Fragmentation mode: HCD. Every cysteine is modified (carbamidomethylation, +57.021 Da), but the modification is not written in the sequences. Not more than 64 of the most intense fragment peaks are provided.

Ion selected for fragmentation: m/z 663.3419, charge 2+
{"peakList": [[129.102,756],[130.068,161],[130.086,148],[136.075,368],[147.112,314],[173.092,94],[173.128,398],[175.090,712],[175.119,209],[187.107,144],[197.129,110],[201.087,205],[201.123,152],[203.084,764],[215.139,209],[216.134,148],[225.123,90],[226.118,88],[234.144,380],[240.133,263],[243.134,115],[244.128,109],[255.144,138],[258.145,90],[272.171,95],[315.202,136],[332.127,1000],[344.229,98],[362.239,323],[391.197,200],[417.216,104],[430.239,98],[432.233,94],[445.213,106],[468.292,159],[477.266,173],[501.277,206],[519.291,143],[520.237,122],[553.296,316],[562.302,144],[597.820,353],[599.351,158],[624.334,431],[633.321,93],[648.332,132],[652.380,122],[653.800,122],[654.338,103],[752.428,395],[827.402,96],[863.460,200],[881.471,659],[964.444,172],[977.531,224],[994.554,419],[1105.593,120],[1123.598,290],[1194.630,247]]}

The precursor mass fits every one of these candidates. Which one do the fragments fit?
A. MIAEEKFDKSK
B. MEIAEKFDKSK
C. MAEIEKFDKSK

MAEIEKFDKSK, choice C. Per candidate, the matched b and y ions number 11 for A, 11 for B and 16 for C.

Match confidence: 0.99
Interpreted peaks: 332.127 is b3 | 203.084 is b2 | 129.102 is y1-H2O | 175.090 is a2 | 881.471 is y7 | 624.334 is y5 | 994.554 is y8 | 752.428 is y6 | 234.144 is y2 | 597.820 is y10^2+ | 362.239 is y3 | 553.296 is y9-H2O^2+ | 147.112 is y1 | 1123.598 is y9 | 240.133 is int. EK-H2O | 1194.630 is y10 | 977.531 is y8-NH3 | 215.139 is int. EI-CO | 201.087 is int. AE | 863.460 is y7-H2O | 391.197 is int. KFD | 477.266 is y4 | 964.444 is b8 | 130.086 is y1-NH3 | 216.134 is y2-H2O | 562.302 is y9^2+ | 519.291 is int. KFDK | 520.237 is int. EKFD | 1105.593 is y9-H2O | 243.134 is int. EI | 244.128 is int. DK | 445.213 is b4 | 417.216 is a4 | 654.338 is p-H2O^2+ | 344.229 is y3-H2O | 173.092 is int. AE-CO | 432.233 is y7-H2O^2+ | 225.123 is int. EI-H2O | 258.145 is int. EK